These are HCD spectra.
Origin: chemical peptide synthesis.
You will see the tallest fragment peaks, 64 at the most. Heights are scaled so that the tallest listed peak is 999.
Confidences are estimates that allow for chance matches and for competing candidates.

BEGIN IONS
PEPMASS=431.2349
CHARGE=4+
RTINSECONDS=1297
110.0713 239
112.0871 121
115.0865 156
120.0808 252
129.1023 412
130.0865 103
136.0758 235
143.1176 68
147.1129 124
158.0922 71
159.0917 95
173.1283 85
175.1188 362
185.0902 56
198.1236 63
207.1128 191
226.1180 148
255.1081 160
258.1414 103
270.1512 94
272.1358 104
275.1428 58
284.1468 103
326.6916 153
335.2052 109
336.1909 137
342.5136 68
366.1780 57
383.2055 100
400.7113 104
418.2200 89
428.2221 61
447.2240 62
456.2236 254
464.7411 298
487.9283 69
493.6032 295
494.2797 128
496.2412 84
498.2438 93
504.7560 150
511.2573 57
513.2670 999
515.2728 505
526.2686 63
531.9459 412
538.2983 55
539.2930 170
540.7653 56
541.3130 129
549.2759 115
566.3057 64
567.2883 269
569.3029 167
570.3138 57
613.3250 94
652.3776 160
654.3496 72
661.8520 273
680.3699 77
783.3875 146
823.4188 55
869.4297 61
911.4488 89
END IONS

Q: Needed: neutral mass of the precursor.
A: Multiplying (m/z − 1.00728) by 4 gives a neutral mass of 1720.910 Da.

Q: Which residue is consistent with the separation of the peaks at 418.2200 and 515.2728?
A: Peak-to-peak difference 97.0528; matches proline (P), residue mass 97.0528.

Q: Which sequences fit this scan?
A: KDRPSLPQERPGWR
Estimated probability: 0.99
Close rivals: none found

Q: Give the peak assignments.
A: 112.0871 imm R-NH3, 158.0922 y1-NH3, 159.0917 imm W, 175.1188 y1, 185.0902 int. PS, 226.1180 b2-H2O, 258.1414 y4(2+), 272.1358 int. DR, 284.1468 b5-NH3(2+), 336.1909 y5(2+), 342.5136 y8(3+), 383.2055 b3-NH3, 400.7113 y6(2+), 418.2200 y3, 456.2236 y7-NH3(2+), 464.7411 y7(2+), 493.6032 y12(3+), 498.2438 y4-NH3, 504.7560 y8-NH3(2+), 513.2670 y8(2+), 515.2728 y4, 531.9459 y13(3+), 566.3057 b5-H2O, 567.2883 b5-NH3, 613.3250 y10(2+), 654.3496 y5-NH3, 661.8520 y11(2+), 680.3699 b6-NH3, 783.3875 y6-NH3, 911.4488 y7-NH3